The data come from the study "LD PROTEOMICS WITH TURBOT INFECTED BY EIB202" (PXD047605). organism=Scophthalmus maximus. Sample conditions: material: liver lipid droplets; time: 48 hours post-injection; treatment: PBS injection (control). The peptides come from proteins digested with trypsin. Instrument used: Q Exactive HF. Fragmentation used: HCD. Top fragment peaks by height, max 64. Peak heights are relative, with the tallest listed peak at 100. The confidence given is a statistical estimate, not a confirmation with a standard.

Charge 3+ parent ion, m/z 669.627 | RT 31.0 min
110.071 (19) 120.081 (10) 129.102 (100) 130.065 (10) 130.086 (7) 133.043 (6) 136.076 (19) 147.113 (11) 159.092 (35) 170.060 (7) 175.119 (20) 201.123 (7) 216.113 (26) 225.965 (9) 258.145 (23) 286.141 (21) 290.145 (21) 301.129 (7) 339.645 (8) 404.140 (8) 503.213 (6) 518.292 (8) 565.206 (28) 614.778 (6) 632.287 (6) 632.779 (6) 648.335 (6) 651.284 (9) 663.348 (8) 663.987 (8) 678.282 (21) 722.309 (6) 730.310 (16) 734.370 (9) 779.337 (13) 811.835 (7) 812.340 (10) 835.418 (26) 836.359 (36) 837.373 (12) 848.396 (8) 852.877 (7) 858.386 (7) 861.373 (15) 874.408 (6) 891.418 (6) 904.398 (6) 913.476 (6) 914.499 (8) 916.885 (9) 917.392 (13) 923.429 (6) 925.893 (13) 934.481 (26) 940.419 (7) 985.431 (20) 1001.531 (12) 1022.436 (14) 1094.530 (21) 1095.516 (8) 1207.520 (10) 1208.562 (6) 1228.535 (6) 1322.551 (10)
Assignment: (+57.02)-VEVYHDGQWGTIC(+57.02)DDR, 80%
Precursor neutral mass: 2005.859 Da
Assignments:
110.071 (19) [Imm-H] 120.081 (10) [?] 129.102 (100) [a1] 130.065 (10) [?] 130.086 (7) [?] 133.043 (6) [Imm-C(cam)] 136.076 (19) [Imm-Y] 147.113 (11) [?] 159.092 (35) [Imm-W] 170.060 (7) [?] 175.119 (20) [y1] 201.123 (7) [?] 216.113 (26) [?] 225.965 (9) [?] 258.145 (23) [a2] 286.141 (21) [b2] 290.145 (21) [y2] 301.129 (7) [internal YH] 339.645 (8) [y5^2] 404.140 (8) [?] 503.213 (6) [y8-NH3^2] 518.292 (8) [?] 565.206 (28) [y4] 614.778 (6) [b10^2] 632.287 (6) [?] 632.779 (6) [?] 648.335 (6) [?] 651.284 (9) [?] 663.348 (8) [?] 663.987 (8) [?] 678.282 (21) [y5] 722.309 (6) [?] 730.310 (16) [y12^2] 734.370 (9) [?] 779.337 (13) [y6] 811.835 (7) [y13^2] 812.340 (10) [y13^2 iso1] 835.418 (26) [?] 836.359 (36) [y7] 837.373 (12) [?] 848.396 (8) [?] 852.877 (7) [?] 858.386 (7) [?] 861.373 (15) [y14^2] 874.408 (6) [?] 891.418 (6) [?] 904.398 (6) [?] 913.476 (6) [?] 914.499 (8) [?] 916.885 (9) [b15^2] 917.392 (13) [y15-NH3^2] 923.429 (6) [?] 925.893 (13) [y15^2] 934.481 (26) [?] 940.419 (7) [?] 985.431 (20) [b8] 1001.531 (12) [?] 1022.436 (14) [y8] 1094.530 (21) [?] 1095.516 (8) [?] 1207.520 (10) [y10] 1208.562 (6) [?] 1228.535 (6) [b10] 1322.551 (10) [y11]